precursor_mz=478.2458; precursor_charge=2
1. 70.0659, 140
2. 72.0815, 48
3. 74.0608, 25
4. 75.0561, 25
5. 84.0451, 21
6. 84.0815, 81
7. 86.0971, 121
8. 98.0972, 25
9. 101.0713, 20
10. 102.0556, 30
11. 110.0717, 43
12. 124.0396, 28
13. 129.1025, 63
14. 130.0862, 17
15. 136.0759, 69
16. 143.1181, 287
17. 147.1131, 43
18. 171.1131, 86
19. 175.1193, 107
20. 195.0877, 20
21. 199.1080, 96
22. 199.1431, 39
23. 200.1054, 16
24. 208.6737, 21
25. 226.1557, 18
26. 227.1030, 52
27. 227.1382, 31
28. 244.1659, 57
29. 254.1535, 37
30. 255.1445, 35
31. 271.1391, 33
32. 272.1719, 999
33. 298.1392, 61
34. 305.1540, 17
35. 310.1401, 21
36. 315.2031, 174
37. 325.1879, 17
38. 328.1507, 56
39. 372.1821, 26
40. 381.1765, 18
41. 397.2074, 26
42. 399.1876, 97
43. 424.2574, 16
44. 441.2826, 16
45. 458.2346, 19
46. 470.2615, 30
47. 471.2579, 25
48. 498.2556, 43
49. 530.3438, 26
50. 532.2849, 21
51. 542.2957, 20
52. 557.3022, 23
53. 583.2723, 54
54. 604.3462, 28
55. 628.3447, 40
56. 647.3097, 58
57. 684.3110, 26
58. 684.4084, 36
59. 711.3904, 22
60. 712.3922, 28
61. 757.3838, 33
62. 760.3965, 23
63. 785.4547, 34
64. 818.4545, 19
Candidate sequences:
* TPEAVADPR [99%]
Mods: none
Elemental formula: C40H66N12O15
Calculated mass: 954.4771 Da
Share of listed intensity explained: 56%
Bonds covered: 6 of 8
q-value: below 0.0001
Measured neutral mass: 954.477 Da
Annotated peaks:
175.1193 y1
272.1719 y2
458.2346 y4
557.3022 y5
628.3447 y6
757.3838 y7
199.1080 b2
328.1507 b3
399.1876 b4
498.2556 b5
255.1445 y2-NH3
310.1401 b3-H2O
381.1765 b4-H2O
74.0608 a1
171.1131 a2
470.2615 a5
227.1030 internal-PE
298.1392 internal-PEA
397.2074 internal-PEAV
583.2723 internal-PEAVAD
70.0659 imm P
72.0815 imm V
84.0451 imm E-H2O
102.0556 imm E
Looks chimeric with: KAIQYAIDNDRK, 3+, precursor 478.93. Ions: y1 147.1131, b4 441.2826, y4 532.2849, b5 604.3462, y5 647.3097, y6 760.3965

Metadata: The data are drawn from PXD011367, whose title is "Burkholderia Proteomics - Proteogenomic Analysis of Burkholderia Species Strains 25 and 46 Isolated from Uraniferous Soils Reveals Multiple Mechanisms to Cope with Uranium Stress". The sample analysed here came from Burkholderia sp. H5.7(2011). Sample conditions: strain: SRS-46; genome: SAMN08567954; material: cells; treatment: untreated (no uranium); dose: 0 µM uranium; time: 1 day; medium: 4 M medium with 0.04% yeast extract. For digestion, trypsin was used. Tandem mass spectra were obtained on Q Exactive.